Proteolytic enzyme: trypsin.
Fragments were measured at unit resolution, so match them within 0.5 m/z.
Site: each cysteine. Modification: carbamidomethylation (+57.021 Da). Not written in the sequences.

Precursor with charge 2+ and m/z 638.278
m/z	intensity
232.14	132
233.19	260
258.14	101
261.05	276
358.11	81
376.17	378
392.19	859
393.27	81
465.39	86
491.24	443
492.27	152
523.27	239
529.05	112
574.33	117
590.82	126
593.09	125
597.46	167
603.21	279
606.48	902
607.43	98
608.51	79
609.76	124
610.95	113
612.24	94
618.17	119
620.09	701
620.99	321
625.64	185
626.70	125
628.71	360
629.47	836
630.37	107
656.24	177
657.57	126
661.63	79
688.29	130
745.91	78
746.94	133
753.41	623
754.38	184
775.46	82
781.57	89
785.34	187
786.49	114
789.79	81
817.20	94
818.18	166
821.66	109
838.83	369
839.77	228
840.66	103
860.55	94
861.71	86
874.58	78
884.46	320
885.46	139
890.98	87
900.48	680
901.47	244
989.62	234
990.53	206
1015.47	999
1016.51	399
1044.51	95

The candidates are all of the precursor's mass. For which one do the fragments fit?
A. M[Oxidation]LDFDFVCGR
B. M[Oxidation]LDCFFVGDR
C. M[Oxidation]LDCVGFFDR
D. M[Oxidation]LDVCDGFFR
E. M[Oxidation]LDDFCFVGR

A fits best.

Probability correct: 98%
Peak assignments: y2 (232.14) | a2 (233.19) | b2 (261.05) | b3-H2O (358.11) | b3 (376.17) | y3 (392.19) | y3 M+1 (393.27) | y4 (491.24) | y4 M+1 (492.27) | b4 (523.27) | parent-H2O++ (629.47) | y6 (753.41) | y6 M+1 (754.38) | b6 (785.34) | b6 M+1 (786.49) | b7 (884.46) | b7 M+1 (885.46) | y7 (900.48) | y7 M+1 (901.47) | y8 (1015.47) | y8 M+1 (1016.51) | b8 (1044.51)